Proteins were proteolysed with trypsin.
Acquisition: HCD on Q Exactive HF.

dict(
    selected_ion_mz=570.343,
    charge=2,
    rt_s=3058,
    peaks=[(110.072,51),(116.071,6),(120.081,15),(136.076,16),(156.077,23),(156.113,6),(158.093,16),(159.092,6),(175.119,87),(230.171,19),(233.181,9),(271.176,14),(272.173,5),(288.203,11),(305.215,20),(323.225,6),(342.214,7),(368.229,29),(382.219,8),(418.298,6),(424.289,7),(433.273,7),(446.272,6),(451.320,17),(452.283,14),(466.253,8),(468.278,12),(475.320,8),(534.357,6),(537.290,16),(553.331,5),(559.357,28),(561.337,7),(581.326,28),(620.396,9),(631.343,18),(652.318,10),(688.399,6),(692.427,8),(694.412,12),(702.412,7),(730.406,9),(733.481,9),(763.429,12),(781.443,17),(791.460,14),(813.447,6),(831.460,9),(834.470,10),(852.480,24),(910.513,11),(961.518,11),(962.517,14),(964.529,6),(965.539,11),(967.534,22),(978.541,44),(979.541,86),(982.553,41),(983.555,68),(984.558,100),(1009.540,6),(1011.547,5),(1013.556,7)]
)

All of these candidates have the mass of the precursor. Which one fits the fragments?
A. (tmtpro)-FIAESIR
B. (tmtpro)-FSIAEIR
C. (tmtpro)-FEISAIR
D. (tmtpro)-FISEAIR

Option C. b and y ions that find a matching peak: 5 for A, 5 for B, 10 for C and 6 for D.

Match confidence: 0.99
Fragment ions: y1 at 175.119, y2 at 288.203, y4 at 446.272, y5 at 559.357, y6 at 688.399, b1 at 452.283, b2 at 581.326, b3 at 694.412, b4 at 781.443, b5 at 852.480, y1-NH3 at 158.093, y2-NH3 at 271.176, y3-NH3 at 342.214, b4-H2O at 763.429, b5-H2O at 834.470, a1 at 424.289, a2 at 553.331, p-H2O(2+) at 561.337, imm(F) at 120.081, tag ion at 305.215